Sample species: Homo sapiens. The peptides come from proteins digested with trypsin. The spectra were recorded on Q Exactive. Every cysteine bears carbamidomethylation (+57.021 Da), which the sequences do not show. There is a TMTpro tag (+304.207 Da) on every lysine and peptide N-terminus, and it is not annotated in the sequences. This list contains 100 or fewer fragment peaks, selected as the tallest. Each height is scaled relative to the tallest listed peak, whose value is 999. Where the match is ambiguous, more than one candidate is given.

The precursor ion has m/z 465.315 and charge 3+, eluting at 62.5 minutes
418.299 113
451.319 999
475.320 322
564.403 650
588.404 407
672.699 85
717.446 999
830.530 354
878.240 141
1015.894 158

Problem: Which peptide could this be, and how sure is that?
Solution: IGIEIIK - confident

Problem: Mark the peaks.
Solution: y1 (451.319); y2 (564.403); b1 (418.299); b2 (475.320); b3 (588.404); b4 (717.446); b5 (830.530)

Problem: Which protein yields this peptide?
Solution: 60 kDa heat shock protein, mitochondrial (HSPD1, P10809), residues 463 to 469.